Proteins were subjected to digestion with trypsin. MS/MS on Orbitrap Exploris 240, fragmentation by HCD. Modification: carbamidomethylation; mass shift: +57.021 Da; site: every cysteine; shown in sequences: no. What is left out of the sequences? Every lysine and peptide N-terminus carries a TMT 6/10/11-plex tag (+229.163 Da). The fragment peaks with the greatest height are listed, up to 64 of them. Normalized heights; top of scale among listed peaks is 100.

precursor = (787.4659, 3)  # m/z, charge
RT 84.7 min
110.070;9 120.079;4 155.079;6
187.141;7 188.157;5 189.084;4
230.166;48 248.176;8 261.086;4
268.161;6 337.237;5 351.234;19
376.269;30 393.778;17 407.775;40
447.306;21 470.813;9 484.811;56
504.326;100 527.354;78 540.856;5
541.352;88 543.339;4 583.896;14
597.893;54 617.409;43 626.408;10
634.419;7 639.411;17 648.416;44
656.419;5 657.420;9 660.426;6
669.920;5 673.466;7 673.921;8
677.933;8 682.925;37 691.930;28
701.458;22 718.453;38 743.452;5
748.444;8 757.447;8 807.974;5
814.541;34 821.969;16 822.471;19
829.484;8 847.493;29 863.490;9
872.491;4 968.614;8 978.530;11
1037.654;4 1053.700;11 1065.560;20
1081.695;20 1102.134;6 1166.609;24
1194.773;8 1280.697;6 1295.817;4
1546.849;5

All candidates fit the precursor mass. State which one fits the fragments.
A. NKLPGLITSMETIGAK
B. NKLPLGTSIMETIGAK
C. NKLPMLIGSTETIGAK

A, sequence NKLPGLITSMETIGAK.

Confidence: confident
Fragment annotation: 504.33 y3 | 541.35 b6++ | 484.81 b5++ | 597.89 b7++ | 230.17 tag ion | 648.42 b8++ | 617.41 y4 | 407.78 b3++ | 718.45 y5 | 682.93 b9-H2O++ | 814.54 b3 | 376.27 y1 | 847.49 y6 | 691.93 b9++ | 1166.61 y9 | 701.46 b2 | 447.31 y2 | 1081.70 b6 | 1065.56 y8 | 822.47 b11++ isotope | 351.23 b2++ | 639.41 b8-H2O++ | 821.97 b11++ | 1053.70 a6 | 978.53 y7 | 863.49 b12-H2O++ | 968.61 b5 | 829.48 y6-H2O | 1194.77 b7 | 757.45 b10++ | 748.44 b10-H2O++ | 673.47 a2 | 268.16 internal-LPG | 155.08 internal-PG | 1546.85 y13 | 261.09 internal-ME | 872.49 b12++ | 189.08 internal-TS | 1295.82 b8